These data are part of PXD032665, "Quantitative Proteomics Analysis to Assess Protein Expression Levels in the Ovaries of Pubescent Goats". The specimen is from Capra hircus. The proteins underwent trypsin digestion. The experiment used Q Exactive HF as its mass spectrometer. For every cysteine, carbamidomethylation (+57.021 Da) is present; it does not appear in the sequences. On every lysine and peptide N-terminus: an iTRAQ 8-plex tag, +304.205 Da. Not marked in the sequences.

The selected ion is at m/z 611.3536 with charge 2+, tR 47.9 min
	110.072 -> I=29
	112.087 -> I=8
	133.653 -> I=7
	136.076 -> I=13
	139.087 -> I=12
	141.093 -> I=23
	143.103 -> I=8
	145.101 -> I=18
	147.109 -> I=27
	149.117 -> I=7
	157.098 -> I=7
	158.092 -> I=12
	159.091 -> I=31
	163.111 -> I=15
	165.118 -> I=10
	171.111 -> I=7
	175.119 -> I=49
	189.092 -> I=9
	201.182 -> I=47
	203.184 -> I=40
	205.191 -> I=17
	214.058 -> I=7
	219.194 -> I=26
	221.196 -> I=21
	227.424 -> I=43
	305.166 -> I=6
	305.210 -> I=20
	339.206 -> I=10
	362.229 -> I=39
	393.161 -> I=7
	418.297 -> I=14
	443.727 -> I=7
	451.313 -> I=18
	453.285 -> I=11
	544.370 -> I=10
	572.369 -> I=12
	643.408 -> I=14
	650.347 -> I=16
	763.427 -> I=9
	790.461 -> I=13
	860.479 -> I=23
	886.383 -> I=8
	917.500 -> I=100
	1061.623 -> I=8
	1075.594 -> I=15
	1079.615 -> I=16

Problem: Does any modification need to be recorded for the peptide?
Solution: No, none to report.

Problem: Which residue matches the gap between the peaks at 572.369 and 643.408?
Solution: The distance between the peaks is 71.039, which fits the residue mass of alanine (A), 71.037.

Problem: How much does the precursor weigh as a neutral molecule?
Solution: Neutral mass: 1220.693 Da; formula: (m/z − 1.00728) × 2.

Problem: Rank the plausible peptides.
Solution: GPIAFWAR (confidence 0.99)

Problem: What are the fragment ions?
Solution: imm R-NH3 (112.09), y1-NH3 (158.09), imm W (159.09), y1 (175.12), b1 (362.23), a3 (544.37), b3 (572.37), b4 (643.41), y5 (650.35), y6 (763.43), b5 (790.46), y7 (860.48)

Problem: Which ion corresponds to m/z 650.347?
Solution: m/z 650.347 is due to y5, that is, the last 5 residues (AFWAR), charge 1+.

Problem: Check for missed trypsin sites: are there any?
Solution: It has none.